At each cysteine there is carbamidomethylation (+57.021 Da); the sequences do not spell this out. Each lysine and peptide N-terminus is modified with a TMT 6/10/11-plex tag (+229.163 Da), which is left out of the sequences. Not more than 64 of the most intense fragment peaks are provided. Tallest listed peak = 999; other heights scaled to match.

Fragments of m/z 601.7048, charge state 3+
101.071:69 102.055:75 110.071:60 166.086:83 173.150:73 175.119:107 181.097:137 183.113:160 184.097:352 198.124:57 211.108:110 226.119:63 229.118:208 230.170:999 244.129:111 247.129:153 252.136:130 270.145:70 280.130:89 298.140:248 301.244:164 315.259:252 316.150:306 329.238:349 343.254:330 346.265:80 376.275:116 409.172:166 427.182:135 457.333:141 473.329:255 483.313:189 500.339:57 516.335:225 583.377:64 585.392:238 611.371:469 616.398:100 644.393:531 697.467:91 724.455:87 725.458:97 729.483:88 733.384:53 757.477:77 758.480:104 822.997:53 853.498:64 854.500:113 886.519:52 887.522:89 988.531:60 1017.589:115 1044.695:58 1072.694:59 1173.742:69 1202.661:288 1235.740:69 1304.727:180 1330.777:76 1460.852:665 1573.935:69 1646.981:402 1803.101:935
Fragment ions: [(230.170, "tag ion"), (1803.101, "precursor"), (1460.852, "y8"), (343.254, "b1"), (473.329, "y2"), (315.259, "a1"), (376.275, "y1"), (1330.777, "b7"), (102.055, "imm(E)"), (101.071, "imm(Q)"), (1235.740, "y6"), (1072.694, "b5"), (1044.695, "a5")]
Shortlist:
1) LPQFKEEPK (strong, 95%)
Calculated mass: 1802.0911 Da
Precursor mass error: +0.8 ppm
Share of listed intensity explained: 34%
Taxon: Homo sapiens
Neutral mass: 1802.093 Da

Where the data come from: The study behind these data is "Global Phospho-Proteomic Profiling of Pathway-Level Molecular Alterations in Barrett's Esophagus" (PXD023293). Organism: Homo sapiens. Conditions of this sample: material: esophageal biopsy; multiplexed: Barrett's esophagus, paired adjacent normal and non-Barrett's control biopsies. Proteolysis: trypsin. Spectra from Q Exactive HF-X. Note that fragments of known charge are reported as if singly charged.